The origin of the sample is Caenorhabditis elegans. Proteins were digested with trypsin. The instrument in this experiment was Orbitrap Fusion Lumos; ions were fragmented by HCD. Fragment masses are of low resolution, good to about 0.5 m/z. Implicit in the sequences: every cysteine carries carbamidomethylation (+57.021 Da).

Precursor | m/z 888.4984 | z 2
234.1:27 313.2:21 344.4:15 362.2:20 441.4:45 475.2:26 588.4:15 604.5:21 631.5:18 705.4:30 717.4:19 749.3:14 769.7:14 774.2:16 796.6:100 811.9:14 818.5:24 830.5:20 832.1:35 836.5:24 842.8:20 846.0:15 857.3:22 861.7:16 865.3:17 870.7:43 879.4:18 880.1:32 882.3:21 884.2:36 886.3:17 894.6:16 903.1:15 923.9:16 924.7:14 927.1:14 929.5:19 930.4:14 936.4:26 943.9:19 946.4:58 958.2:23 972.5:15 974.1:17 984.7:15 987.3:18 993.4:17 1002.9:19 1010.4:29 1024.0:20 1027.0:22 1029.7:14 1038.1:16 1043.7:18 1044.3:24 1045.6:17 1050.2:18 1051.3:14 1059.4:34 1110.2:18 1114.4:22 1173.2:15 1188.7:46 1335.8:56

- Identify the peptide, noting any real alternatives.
  LAKQFELQLTELQSK
Conf.: very high

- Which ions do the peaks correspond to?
  y2 (234.1), b3 (313.2), y3 (362.2), b4 (441.4), y4 (475.2), b5 (588.4), y5 (604.5), y6 (705.4), b6 (717.4), y13^2 (796.6), y7 (818.5), b7 (830.5), y14^2 (832.1), prec-H2O^2 (879.4), y8-NH3 (929.5), y8 (946.4), y9 (1059.4), y10 (1188.7), y11 (1335.8)

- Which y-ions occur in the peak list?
  y2, y3, y4, y5, y6, y7, y8, y9, y10, y11, y13 and y14.

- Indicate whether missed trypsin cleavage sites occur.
  n = 1; after K3.